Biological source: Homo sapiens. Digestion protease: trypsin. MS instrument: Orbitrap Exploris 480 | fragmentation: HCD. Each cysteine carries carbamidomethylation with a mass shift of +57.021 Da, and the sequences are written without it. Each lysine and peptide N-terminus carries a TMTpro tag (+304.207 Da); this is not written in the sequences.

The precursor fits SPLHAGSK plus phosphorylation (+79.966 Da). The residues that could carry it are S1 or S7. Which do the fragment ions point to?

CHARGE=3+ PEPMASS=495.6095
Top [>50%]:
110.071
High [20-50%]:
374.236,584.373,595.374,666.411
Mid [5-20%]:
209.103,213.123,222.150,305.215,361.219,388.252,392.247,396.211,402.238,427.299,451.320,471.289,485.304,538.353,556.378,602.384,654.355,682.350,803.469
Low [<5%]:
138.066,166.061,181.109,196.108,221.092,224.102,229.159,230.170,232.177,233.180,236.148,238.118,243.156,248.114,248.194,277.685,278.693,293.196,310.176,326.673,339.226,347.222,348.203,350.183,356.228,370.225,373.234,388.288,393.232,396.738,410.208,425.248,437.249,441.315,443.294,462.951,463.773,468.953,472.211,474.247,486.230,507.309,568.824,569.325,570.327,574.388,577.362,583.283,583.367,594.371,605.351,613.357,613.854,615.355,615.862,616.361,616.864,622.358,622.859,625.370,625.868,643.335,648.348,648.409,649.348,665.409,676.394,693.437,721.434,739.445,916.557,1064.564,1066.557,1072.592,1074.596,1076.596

y3 at 595.374, y4 at 666.411 and b3 at 682.350 can be explained by S1 but not by S7. So it is S1: S(+79.97)PLHAGSK.

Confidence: high, 99%
Ion assignments:
y1 451.320
y2 538.353
y3 595.374
y4 666.411
y5 803.469
y5²⁺ 402.238
y6 916.557
y7²⁺ 507.309
b1 472.211
b3 682.350
b4²⁺ 410.208
y3-H2O 577.362
y5-H2O²⁺ 393.232
b2-H3PO4 471.289
b3-H3PO4 584.373
b4-H3PO4 721.434
b4-H3PO4²⁺ 361.219
b5-H3PO4²⁺ 396.738
b6-H3PO4²⁺ 425.248
a3 654.355
prec-H3PO4³⁺ 462.951
internal HA-CO 181.109
internal HA 209.103
internal PLH 348.203
immonium H 110.071
cleaved tag 305.215